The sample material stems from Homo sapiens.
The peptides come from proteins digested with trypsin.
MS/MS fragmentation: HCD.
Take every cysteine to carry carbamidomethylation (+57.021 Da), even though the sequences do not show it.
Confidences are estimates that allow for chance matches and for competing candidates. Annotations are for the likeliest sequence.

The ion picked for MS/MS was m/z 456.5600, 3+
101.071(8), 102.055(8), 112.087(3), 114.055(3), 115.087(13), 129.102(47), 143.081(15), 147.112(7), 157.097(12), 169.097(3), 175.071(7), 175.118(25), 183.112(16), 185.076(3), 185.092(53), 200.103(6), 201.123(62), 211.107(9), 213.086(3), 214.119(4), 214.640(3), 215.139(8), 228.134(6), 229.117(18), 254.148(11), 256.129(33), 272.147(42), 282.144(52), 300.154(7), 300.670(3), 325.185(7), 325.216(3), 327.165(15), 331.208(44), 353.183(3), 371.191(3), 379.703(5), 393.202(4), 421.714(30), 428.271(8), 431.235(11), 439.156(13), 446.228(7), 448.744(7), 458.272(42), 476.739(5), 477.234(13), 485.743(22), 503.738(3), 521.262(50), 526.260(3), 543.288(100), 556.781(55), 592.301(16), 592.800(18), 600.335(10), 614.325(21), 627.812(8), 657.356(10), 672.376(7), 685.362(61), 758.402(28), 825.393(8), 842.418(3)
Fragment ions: y1 +R at 175.118, y3 +PR at 428.271, y3^2+ at 214.640, y8^2+ at 393.202, y9 +G at 842.418, y9^2+ at 421.714, y10^2+ +Q at 485.743, y11^2+ +A at 521.262, y12^2+ +A at 556.781, y13^2+ +A at 592.301, y14^2+ +A at 627.812, b1 +(+42.01)-A at 114.055, b2 +A at 185.092, b3 +A at 256.129, b4 +A at 327.165, b6 +AQ at 526.260, y9-NH3 at 825.393, y10-H2O^2+ at 476.739, y10-NH3^2+ at 477.234, a2 at 157.097, a3 at 228.134, internal-AAA at 214.119, immonium Q at 101.071, immonium E at 102.055, immonium R-NH3 at 112.087, y13^2+ isotope at 592.800
Call: (+42.01)-AAAAAQGGGGGEPRR
Est. probability: 90%
Next best: nothing close
Formula: C54H90N22O20 | Calculated mass: 1366.6702 Da | Matched intensity: 37% | Bond coverage: 9 of 14 | From protein: Mitogen-activated protein kinase 3 (MAPK3, P27361) | Residues: 2-16 | Precursor neutral mass: 1366.658 Da | Residues whose order the peaks leave open: G8-E12, P13-R14